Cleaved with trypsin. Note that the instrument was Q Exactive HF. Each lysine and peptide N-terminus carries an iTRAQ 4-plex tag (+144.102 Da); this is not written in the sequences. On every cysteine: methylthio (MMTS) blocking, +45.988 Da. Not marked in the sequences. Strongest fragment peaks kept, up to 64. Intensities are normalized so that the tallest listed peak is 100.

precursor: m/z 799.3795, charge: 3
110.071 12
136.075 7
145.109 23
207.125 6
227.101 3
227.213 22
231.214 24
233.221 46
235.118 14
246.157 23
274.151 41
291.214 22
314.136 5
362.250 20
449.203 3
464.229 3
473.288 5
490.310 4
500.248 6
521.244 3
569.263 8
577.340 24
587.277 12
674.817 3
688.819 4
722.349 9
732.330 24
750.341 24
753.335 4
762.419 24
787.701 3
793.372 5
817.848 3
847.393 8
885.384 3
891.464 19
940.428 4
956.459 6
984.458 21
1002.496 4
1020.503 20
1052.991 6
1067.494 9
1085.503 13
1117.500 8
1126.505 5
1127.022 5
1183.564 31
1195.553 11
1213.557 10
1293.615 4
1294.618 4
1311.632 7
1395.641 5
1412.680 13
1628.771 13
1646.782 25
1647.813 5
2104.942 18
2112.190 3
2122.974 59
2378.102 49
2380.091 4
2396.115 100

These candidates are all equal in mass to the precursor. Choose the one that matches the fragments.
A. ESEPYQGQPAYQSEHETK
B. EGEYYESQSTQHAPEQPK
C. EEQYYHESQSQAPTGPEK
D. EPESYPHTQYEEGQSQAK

EPESYPHTQYEEGQSQAK, listed as D.

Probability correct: 99%
Fragment ions: precursor at 2396.115 | y17 at 2122.974 | b1 at 274.151 | y9 at 1183.564 | y13 at 1646.782 | y6 at 762.419 | y4 at 577.340 | b5-H2O at 732.330 | b5 at 750.341 | intact tag at 145.109 | a1 at 246.157 | y1 at 291.214 | b7 at 984.458 | y8 at 1020.503 | y2 at 362.250 | y7 at 891.464 | y17-H2O at 2104.942 | PH internal at 235.118 | y11 at 1412.680 | b8 at 1085.503 | y13-H2O at 1628.771 | b4 at 587.277 | imm. H at 110.071 | b9-H2O at 1195.553 | b9 at 1213.557 | b8-H2O at 1067.494 | a5 at 722.349 | b4-H2O at 569.263 | b6 at 847.393 | y10 at 1311.632 | imm. Y at 136.075 | a7 at 956.459 | b3 at 500.248 | y17-H2O++ at 1052.991 | PH-CO internal at 207.125 | y11-NH3 at 1395.641 | PES internal at 314.136 | precursor-H2O+++ at 793.372 | y3-NH3 at 473.288 | y3 at 490.310 | b11++ at 753.335 | y15-NH3++ at 940.428 | y8-H2O at 1002.496 | y10-H2O 13C at 1294.618 | y10-H2O at 1293.615 | b10++ at 688.819 | PE internal at 227.101 | b12++ at 817.848